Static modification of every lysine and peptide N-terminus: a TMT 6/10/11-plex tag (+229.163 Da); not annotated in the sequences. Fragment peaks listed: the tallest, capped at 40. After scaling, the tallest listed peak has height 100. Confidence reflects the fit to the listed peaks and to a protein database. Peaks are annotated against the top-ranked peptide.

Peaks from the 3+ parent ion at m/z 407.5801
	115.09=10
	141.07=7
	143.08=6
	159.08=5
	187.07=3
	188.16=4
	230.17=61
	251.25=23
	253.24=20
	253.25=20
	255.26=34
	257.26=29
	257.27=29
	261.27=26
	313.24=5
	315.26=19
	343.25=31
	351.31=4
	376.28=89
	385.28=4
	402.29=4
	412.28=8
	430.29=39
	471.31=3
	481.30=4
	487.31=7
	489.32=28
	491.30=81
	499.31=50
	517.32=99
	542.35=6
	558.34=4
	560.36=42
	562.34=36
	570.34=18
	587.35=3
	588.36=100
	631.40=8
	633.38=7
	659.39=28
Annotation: internal AA-CO 115.09 | internal SA-H2O 141.07 | internal AA 143.08 | internal SA 159.08 | internal AD 187.07 | intact tag 230.17 | a1 315.26 | b1 343.25 | y1 376.28 | a2 402.29 | b2-H2O 412.28 | b2 430.29 | a3 489.32 | y2 491.30 | b3-H2O 499.31 | b3 517.32 | a4 560.36 | y3 562.34 | b4-H2O 570.34 | b4 588.36 | a5 631.40 | y4 633.38 | b5 659.39
Peptide: ISSAAADK
Match confidence: near certain
PTMs: only the fixed ones | Chemical formula: C47[13C]8H95N11[15N]2O17 | Monoisotopic mass: 1219.7178 Da | Backbone bonds with an ion: 7 of 7 | Precursor neutral mass: 1219.718 Da | Residues whose order the peaks leave open: none

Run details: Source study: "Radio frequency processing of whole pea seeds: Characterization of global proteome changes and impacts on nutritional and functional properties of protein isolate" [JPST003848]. Sample source (organism): Lathyrus oleraceus subsp. oleraceus. Sample conditions: material: seed protein isolate. Digestion was done with trypsin. MS instrument: Q Exactive.